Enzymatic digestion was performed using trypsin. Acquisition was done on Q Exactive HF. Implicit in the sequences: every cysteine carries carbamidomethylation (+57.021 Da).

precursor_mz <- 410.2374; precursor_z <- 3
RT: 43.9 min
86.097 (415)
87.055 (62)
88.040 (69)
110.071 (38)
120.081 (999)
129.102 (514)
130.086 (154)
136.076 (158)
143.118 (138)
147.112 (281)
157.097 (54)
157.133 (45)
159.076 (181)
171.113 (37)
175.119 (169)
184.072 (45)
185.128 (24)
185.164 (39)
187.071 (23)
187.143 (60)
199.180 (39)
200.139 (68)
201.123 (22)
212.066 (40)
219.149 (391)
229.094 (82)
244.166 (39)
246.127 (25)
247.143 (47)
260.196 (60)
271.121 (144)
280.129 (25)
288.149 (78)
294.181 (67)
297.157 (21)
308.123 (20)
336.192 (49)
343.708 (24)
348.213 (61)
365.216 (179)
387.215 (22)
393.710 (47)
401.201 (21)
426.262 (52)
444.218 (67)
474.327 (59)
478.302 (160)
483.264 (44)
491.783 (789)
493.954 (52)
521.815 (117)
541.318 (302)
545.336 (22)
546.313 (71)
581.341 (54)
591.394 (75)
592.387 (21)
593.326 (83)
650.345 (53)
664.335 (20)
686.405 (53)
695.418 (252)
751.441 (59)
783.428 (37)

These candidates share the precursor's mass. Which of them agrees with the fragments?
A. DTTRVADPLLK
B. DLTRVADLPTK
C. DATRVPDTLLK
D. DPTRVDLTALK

C - DATRVPDTLLK. A count of matched b and y ions gives 3 for A, 1 for B, 9 for C and 2 for D.

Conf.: highly likely
Fragment ions:
m/z 86.10: L/I immonium
m/z 88.04: a1
m/z 129.10: y1-H2O
m/z 130.09: y1-NH3
m/z 147.11: y1
m/z 159.08: a2
m/z 187.07: b2
m/z 187.14: y3^2
m/z 260.20: y2
m/z 343.71: y6^2
m/z 348.21: y9^3
m/z 444.22: b4
m/z 474.33: y4
m/z 521.82: y9^2
m/z 686.41: y6